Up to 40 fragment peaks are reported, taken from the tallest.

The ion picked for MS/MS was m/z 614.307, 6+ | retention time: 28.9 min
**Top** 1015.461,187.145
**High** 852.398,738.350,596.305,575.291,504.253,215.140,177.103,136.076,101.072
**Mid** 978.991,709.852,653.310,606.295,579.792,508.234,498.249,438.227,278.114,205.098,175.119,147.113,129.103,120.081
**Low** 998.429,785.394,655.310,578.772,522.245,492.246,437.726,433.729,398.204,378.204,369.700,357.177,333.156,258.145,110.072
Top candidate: GFQPSRPTAQQEPDGKPASSPVIM[+15.9949]ASQTTHKEEK - about even
Precursor neutral mass: 3679.798 Da
Ions assigned: y1 = 147.113, y10++ = 579.792, y11++ = 653.310, y12++ = 709.852, y18++ = 978.991, y22+++ = 785.394, b2 = 205.098, b3 = 333.156, y1-H2O = 129.103, y2-H2O = 258.145, y8-NH3++ = 492.246, a2 = 177.103, int PTAQ = 398.204, int PTAQQE = 655.310, imm Q = 101.072, imm H = 110.072, imm F = 120.081

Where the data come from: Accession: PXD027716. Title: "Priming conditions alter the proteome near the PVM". Taxonomy: Mus musculus. Sample conditions: strain: T. gondii ME49 expressing GFP and luciferase; material: bone marrow-derived dendritic cells; treatment: Toxoplasma gondii infection; time: 2 h post-infection. Proteolytic enzyme: trypsin. The instrument was Q Exactive HF, and the fragmentation method was HCD.